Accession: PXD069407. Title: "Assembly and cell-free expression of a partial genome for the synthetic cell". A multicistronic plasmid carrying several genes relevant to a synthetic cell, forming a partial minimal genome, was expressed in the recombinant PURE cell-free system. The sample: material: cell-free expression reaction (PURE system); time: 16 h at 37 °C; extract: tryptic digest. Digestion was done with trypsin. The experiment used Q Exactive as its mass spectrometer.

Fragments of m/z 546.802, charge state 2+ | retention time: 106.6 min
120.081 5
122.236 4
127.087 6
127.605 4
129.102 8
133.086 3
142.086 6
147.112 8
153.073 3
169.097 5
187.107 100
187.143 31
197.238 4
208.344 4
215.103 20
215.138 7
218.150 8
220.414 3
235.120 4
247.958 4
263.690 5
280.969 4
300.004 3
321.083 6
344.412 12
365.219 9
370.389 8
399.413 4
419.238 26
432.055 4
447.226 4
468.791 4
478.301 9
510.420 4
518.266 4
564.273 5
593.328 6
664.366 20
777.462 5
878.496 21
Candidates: {"DVTIADLFAK": "near certain, 99%"}
Share of listed intensity explained: 66%; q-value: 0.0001; Protein match: Glucose-6-phosphate isomerase (pgi, P0A6T2); Location: 24-33; Precursor neutral mass: 1091.589 Da; Order not fixed by the main ion series: D1-V2
Fragment ions: 147.112 y1; 218.150 y2; 365.219 y3; 478.301 y4; 593.328 y5; 664.366 y6; 777.462 y7; 878.496 y8; 215.103 b2; 129.102 y1-18; 187.107 a2; 187.143 int TI-28; 215.138 int TI; 447.226 int ADLF; 120.081 imm(F)